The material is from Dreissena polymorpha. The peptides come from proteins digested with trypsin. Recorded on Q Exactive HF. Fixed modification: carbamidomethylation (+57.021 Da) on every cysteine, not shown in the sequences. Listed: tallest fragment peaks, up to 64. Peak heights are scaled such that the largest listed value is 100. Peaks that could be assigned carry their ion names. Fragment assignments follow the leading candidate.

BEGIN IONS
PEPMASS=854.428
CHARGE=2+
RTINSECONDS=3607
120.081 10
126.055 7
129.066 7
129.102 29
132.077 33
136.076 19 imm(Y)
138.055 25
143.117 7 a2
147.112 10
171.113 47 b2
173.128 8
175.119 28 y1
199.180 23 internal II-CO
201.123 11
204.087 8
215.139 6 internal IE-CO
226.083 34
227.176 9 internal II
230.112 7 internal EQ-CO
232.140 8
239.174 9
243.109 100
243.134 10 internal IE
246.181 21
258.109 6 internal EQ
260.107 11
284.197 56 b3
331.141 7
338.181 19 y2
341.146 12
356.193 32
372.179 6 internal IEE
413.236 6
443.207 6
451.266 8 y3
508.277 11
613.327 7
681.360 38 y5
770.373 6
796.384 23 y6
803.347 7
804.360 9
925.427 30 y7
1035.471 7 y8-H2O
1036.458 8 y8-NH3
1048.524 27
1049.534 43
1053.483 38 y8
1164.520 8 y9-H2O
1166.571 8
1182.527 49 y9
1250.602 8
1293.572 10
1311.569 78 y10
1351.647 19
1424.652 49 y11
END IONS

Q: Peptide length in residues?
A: Residues: 14.

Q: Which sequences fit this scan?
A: VAIIEEQEDTEIYR
Confidence in the match: 0.99

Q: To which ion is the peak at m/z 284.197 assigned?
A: m/z 284.197 is labelled b3, which refers to the first 3 residues (VAI), charge 1+.